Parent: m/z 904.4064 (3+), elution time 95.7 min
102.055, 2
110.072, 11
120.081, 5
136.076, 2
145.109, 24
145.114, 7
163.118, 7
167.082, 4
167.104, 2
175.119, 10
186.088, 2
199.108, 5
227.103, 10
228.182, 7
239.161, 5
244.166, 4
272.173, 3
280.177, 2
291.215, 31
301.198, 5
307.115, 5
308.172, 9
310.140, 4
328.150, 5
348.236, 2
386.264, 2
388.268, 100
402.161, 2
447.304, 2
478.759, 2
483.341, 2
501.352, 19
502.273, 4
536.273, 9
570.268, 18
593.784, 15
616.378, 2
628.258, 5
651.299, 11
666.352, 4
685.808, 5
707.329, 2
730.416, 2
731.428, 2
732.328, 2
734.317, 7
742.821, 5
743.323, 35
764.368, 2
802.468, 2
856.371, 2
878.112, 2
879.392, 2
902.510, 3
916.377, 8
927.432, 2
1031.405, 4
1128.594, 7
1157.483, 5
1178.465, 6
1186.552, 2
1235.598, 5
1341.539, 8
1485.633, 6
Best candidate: (+144.10)-YFDNK(+144.10)DDDS(+79.97)DPETANDLPK(+144.10) - 0.99
Modifications: an iTRAQ 4-plex tag on the N-terminus, an iTRAQ 4-plex tag on K5, phosphorylation on S9 and an iTRAQ 4-plex tag on K19
Chemical formula: C105[13C]9H172N26[15N]3O45P
Precursor error: -1.4 ppm
Explained intensity: 71%
Precursor neutral mass: 2710.197 Da
Residues the ladder does not order: F2-D3, N4-K5, S9-D10, P11-E12, T13-A14
Assigned peaks:
- y2, 388.268
- b10-H3PO4^2, 743.323
- y1, 291.215
- intact tag, 145.109
- y3, 501.352
- b3, 570.268
- b7^2, 593.784
- b8^2, 651.299
- int. PE, 227.103
- b1, 308.172
- b6^2, 536.273
- y9, 1128.594
- b10-H3PO4, 1485.633
- int. PE-CO, 199.108
- b9-H3PO4^2, 685.808
- int. PETAND, 628.258
- immonium F, 120.081
- int. PET, 328.150
- int. PET-H2O, 310.140
- int. DNK(+144.10), 502.273
- y7, 902.510
- immonium Y, 136.076
- int. TAND, 402.161
- y5, 730.416
- b12-H3PO4^2, 856.371
- y4, 616.378
- y3-H2O, 483.341
- a1, 280.177
- b5^2, 478.759
- b7, 1186.552
- immonium E, 102.055
- int. AN, 186.088

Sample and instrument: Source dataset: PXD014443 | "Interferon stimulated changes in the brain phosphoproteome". In terms of species, the sample is from Mus musculus. Recorded for this sample: material: primary astrocytes; extract: singly phosphorylated peptides; fraction: 2. enzyme=trypsin. Instrument: Q Exactive.